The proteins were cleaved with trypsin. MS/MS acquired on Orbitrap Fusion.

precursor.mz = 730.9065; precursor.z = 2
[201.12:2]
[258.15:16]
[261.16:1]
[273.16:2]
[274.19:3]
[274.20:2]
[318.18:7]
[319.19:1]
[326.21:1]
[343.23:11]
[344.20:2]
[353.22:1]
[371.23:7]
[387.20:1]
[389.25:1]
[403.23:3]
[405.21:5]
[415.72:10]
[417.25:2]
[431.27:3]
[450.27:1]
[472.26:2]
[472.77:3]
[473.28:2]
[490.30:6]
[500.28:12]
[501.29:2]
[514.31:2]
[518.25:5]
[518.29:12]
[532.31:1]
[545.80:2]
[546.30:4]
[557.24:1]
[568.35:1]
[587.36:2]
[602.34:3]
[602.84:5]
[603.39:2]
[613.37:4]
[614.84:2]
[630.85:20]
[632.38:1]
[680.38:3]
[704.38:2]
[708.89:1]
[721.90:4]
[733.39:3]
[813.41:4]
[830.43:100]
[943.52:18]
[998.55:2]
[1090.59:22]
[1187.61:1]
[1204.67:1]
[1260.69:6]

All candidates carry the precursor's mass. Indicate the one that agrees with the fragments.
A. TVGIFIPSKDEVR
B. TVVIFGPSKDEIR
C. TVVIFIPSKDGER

Option A.

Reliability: 99%
Fragment annotation: 201.12 b2; 258.15 b3; 261.16 internal IF; 274.19 y2; 318.18 internal GIF; 343.23 a4; 353.22 b4-18; 371.23 b4; 403.23 y3; 415.72 y7^2; 417.25 internal VGIF; 431.27 internal GIFI; 472.26 y8^2; 490.30 a5; 500.28 b5-18; 518.25 y4; 518.29 b5; 545.80 y9^2; 602.34 y10^2; 613.37 b6-18; 630.85 y11^2; 680.38 y12^2; 721.90 p-18^2; 813.41 y7-17; 830.43 y7; 943.52 y8; 1090.59 y9; 1260.69 y11